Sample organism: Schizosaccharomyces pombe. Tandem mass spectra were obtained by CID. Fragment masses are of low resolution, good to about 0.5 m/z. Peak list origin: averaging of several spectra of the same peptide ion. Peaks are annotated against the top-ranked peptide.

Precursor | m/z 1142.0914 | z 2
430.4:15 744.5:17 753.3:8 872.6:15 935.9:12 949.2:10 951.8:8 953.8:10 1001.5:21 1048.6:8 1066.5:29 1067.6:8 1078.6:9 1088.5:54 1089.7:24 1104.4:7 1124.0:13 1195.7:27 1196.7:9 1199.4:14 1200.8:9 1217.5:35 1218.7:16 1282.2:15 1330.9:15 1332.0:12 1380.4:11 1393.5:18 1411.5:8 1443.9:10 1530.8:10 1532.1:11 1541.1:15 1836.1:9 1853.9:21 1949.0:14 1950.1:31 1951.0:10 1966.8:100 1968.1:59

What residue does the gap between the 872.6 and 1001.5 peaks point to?
Taking the difference yields 128.9, in agreement with glutamate (E), residue mass 129.0.

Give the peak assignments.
{"y4": 430.4, "y7 +NSL": 744.5, "y8 +Q": 872.6, "y9 +E": 1001.5, "y10 +S": 1088.5, "y11 +E": 1217.5, "y12 +L": 1330.9, "y13 +L": 1443.9, "y14 +S": 1530.8, "b6": 753.3, "b9 +SLL": 1066.5, "b10 +E": 1195.7, "b12 +SE": 1411.5, "b16": 1853.9, "b17 +I": 1966.8, "b9-H2O": 1048.6, "b12-H2O": 1393.5, "b17-H2O": 1949.0, "b9 isotope": 1067.6, "y10 isotope": 1089.7, "b10 isotope": 1196.7, "y11 isotope": 1218.7, "y12 isotope": 1332.0}

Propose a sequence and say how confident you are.
1. DIDYFVSLLESEQNSLILGK (confidence 99%)

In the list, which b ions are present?
b6, b9, b10, b12, b16 and b17.

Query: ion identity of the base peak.
The peak at m/z 1966.8 is the ion b17, which here means the first 17 residues (DIDYFVSLLESEQNSLI), charge 1+.